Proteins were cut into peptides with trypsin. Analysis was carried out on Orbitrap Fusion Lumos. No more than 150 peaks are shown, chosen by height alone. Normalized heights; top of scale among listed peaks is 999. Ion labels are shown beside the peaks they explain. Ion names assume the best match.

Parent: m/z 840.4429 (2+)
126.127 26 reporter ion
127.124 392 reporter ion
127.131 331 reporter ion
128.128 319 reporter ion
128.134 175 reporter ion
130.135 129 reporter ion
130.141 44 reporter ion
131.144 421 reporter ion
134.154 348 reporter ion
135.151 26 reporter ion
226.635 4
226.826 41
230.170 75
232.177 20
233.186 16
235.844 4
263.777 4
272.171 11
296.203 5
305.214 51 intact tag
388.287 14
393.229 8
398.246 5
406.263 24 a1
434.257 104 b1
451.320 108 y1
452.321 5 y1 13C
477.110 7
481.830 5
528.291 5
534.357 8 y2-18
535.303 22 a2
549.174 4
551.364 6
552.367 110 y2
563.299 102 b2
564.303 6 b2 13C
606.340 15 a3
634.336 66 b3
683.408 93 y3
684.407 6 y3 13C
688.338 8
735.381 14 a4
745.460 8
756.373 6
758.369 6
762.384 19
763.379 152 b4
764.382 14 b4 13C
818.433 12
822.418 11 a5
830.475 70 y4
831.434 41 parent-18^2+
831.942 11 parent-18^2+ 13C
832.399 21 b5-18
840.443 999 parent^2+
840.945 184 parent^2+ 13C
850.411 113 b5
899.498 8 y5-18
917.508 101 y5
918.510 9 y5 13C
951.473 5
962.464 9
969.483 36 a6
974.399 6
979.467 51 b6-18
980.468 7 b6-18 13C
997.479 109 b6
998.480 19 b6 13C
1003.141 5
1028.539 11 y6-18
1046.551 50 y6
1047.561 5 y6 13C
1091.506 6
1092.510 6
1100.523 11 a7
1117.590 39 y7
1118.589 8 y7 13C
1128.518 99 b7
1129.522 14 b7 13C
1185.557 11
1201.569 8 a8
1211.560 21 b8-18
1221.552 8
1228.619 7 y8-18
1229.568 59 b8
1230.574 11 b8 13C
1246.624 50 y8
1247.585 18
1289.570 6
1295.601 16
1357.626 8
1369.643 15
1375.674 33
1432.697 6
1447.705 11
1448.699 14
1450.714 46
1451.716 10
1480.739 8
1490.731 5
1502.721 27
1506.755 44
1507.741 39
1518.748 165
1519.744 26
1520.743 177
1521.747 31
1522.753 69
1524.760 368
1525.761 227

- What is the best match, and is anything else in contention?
  [TMTpro]-EEAESFMTK[TMTpro] (99%)